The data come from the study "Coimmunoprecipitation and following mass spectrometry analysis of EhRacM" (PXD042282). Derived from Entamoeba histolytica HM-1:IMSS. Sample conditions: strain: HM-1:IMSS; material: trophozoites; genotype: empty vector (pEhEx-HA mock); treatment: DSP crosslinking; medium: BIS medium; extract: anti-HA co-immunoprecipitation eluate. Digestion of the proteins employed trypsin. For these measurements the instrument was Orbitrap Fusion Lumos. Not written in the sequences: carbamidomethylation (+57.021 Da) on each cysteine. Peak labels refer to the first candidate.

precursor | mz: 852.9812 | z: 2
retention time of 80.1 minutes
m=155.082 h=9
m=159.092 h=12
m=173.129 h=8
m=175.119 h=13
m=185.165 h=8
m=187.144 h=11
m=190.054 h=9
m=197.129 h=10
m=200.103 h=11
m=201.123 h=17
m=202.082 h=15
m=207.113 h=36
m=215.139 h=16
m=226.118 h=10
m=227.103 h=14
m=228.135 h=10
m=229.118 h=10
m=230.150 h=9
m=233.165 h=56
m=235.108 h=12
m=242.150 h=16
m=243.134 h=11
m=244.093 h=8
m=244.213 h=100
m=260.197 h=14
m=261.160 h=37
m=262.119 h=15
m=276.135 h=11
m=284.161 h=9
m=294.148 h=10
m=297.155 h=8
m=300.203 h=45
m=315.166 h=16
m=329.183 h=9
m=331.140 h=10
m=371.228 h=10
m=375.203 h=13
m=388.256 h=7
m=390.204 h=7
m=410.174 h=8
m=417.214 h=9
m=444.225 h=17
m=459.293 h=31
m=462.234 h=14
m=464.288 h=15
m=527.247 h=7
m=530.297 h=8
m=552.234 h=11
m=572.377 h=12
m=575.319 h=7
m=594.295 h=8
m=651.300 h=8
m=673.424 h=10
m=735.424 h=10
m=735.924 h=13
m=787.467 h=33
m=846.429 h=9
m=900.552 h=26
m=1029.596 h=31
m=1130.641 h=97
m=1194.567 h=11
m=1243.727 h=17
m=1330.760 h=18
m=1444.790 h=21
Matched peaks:
| m/z | ion |
|---|---|
| 173.129 | internal-SL-CO |
| 187.144 | internal-LT-CO |
| 197.129 | internal-LT-H2O |
| 200.103 | internal-AQ |
| 201.123 | internal-SL |
| 202.082 | internal-NS |
| 215.139 | internal-LT |
| 228.135 | internal-IN |
| 233.165 | a2 |
| 242.150 | internal-QL |
| 243.134 | internal-EI |
| 260.197 | y2 |
| 261.160 | b2 |
| 262.119 | internal-FN |
| 297.155 | internal-NSL-H2O |
| 315.166 | internal-NSL |
| 329.183 | internal-INT |
| 371.228 | y3-NH3 |
| 375.203 | b3 |
| 388.256 | y3 |
| 444.225 | b4-H2O |
| 459.293 | y4 |
| 462.234 | b4 |
| 572.377 | y5 |
| 575.319 | b5 |
| 673.424 | y6 |
| 787.467 | y7 |
| 900.552 | y8 |
| 1029.596 | y9 |
| 1130.641 | y10 |
| 1243.727 | y11 |
| 1330.760 | y12 |
| 1444.790 | y13 |
Top hit: LFNSLTEINTLAQLK (99%)
PTMs: none
Theoretical neutral mass: 1703.9458 Da
Mass error: +1.2 ppm
Backbone bonds with an ion: 12 of 14
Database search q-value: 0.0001
Protein match: TPR1-like CTLH-containing domain-containing protein (EHI_138520, C4M3J4)
Protein positions: 101-115
Residues the ladder does not order: L1-F2, L14-K15